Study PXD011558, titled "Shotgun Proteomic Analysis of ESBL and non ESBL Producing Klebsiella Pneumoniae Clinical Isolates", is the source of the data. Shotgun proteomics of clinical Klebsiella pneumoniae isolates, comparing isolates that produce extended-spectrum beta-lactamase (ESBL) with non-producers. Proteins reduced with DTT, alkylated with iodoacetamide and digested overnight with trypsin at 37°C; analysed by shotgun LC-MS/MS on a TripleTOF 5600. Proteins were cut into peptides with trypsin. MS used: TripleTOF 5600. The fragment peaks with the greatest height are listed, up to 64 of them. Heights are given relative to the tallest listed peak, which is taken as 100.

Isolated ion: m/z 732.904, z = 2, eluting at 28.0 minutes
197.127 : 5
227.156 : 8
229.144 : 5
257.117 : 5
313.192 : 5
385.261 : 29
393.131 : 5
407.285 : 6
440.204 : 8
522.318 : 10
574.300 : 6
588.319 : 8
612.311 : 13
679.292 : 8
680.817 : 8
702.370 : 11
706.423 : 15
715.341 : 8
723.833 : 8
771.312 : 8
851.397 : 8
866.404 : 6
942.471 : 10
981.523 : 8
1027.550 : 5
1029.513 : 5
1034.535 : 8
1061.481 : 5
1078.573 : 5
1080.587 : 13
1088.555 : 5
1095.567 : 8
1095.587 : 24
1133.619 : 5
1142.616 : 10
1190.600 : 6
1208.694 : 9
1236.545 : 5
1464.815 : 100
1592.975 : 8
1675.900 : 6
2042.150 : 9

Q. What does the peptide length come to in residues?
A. It has 13 residues.

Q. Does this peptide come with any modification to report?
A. No, none to report.

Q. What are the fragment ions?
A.
y3 +PLR: 385.261
y4 +H: 522.318
y6 +AL: 706.423
y9 +NQF: 1095.587
y10 +L: 1208.694
b3 +GAQ: 257.117
b6 +LNQ: 612.311
b10: 1080.587
y9-NH3: 1078.573
parent: 1464.815
int AQL: 313.192

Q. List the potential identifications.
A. GAQLNQFALHPLR (99%)

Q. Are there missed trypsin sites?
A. Missed cleavages: none.

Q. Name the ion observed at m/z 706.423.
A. The ion at m/z 706.423 is y6, corresponding to the last 6 residues (ALHPLR), charge 1+.